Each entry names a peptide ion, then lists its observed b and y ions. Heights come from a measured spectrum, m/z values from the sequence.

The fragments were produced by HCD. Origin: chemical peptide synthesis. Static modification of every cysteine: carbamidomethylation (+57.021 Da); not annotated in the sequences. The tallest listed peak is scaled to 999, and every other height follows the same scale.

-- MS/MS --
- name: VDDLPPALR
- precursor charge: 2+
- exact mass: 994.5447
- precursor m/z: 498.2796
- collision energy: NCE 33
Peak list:
- 175.119 (319) y1
- 215.103 (153) b2
- 228.650 (14) y4²⁺
- 277.176 (146) y5²⁺
- 288.203 (27) y2
- 330.130 (510) b3
- 359.240 (22) y3
- 456.293 (176) y4
- 553.346 (999) y5
- 666.430 (204) y6
- 781.457 (185) y7
- 896.484 (135) y8

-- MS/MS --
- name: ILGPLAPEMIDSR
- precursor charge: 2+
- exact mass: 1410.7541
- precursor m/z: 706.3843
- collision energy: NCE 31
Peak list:
- 175.119 (319) y1
- 227.175 (97) b2
- 262.151 (261) y2
- 377.178 (50) y3
- 381.250 (23) b4
- 424.203 (198) y7²⁺
- 459.721 (20) y8²⁺
- 490.262 (33) y4
- 494.334 (28) b5
- 564.790 (63) y10²⁺
- 593.300 (47) y11²⁺
- 621.302 (60) y5
- 750.345 (34) y6
- 847.398 (999) y7
- 918.435 (250) y8
- 1031.519 (65) y9
- 1128.572 (42) y10
- 1185.593 (300) y11
- 1298.677 (20) y12

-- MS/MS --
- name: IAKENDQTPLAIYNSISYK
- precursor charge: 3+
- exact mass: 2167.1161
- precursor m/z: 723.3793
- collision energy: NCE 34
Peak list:
- 147.113 (999) y1
- 185.128 (125) b2
- 299.166 (130) y5²⁺
- 397.208 (881) y3
- 510.292 (614) y4
- 556.309 (164) b5
- 597.324 (188) y5
- 711.367 (554) y6
- 992.505 (325) y17²⁺
- 1110.579 (254) b10
- 1171.636 (816) y10
- 1181.616 (216) b11

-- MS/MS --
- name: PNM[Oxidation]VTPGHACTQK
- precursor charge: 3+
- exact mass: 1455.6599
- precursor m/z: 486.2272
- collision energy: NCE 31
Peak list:
- 147.113 (613) y1
- 212.103 (999) b2
- 275.171 (99) y2
- 359.138 (655) b3
- 376.219 (222) y3
- 401.187 (560) y7²⁺
- 425.697 (382) b8²⁺
- 458.207 (235) b4
- 461.216 (184) b9²⁺
- 536.250 (33) y4
- 559.254 (187) b5
- 713.329 (235) b7
- 801.367 (242) y7
- 850.388 (17) b8
- 921.425 (48) b9

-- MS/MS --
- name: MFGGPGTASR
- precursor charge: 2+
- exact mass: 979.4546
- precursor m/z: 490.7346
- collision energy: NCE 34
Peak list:
- 175.119 (164) y1
- 262.151 (24) y2
- 279.116 (73) b2
- 294.659 (120) y6²⁺
- 323.169 (38) y7²⁺
- 333.188 (36) y3
- 336.138 (51) b3
- 425.214 (23) y9²⁺
- 434.236 (31) y4
- 491.257 (130) y5
- 588.310 (253) y6
- 645.331 (145) y7
- 702.353 (999) y8
- 849.421 (317) y9

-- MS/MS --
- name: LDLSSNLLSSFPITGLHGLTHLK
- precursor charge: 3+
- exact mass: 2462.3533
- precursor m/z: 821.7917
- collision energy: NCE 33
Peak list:
- 147.113 (30) y1
- 229.118 (72) b2
- 260.197 (33) y2
- 342.202 (64) b3
- 429.234 (46) b4
- 516.266 (186) b5
- 630.309 (71) b6
- 743.393 (507) b7
- 805.468 (11) y7
- 856.477 (999) b8
- 1102.589 (203) b21²⁺

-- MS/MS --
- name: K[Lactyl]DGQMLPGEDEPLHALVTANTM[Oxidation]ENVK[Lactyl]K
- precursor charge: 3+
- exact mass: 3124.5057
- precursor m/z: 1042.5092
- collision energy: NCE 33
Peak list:
- 147.113 (303) y1
- 316.150 (618) b2
- 347.229 (999) y2
- 373.172 (310) b3
- 446.297 (159) y3
- 501.230 (531) b4
- 560.340 (159) y4
- 632.271 (155) b5
- 836.418 (133) y6
- 1051.509 (181) y8
- 1191.086 (158) y21²⁺
- 1223.594 (460) y10

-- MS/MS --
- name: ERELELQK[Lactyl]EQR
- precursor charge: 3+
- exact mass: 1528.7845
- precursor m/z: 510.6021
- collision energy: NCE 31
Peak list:
- 143.579 (5) b2²⁺
- 175.119 (337) y1
- 208.100 (20) b3²⁺
- 264.642 (10) b4²⁺
- 286.151 (142) b2
- 303.178 (269) y2
- 316.672 (50) y4²⁺
- 329.164 (37) b5²⁺
- 380.701 (10) y5²⁺
- 385.706 (5) b6²⁺
- 415.194 (135) b3
- 432.220 (446) y3
- 437.243 (39) y6²⁺
- 449.735 (3) b7²⁺
- 501.764 (49) y7²⁺
- 528.278 (197) b4
- 549.793 (3) b8²⁺
- 614.314 (17) b9²⁺
- 632.336 (698) y4
- 657.320 (999) b5
- 678.344 (5) b10²⁺
- 700.878 (5) y10²⁺
- 760.395 (289) y5
- 770.404 (271) b6
- 873.479 (45) y6
- 898.463 (142) b7
- 1002.521 (2) y7
- 1098.579 (9) b8

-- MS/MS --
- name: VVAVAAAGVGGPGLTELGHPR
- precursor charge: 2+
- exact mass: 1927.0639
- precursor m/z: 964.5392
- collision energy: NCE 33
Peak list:
- 175.119 (152) y1
- 199.144 (175) b2
- 270.181 (512) b3
- 272.172 (261) y2
- 369.250 (100) b4
- 440.287 (89) b5
- 466.252 (78) y4
- 511.324 (93) b6
- 579.336 (137) y5
- 582.361 (67) b7
- 639.382 (158) b8
- 708.379 (64) y6
- 809.426 (102) y7
- 1076.585 (339) y10
- 1133.606 (283) y11
- 1190.628 (999) y12
- 1289.696 (202) y13
- 1346.718 (800) y14
- 1417.755 (526) y15
- 1488.792 (395) y16
- 1559.829 (336) y17
- 1658.897 (80) y18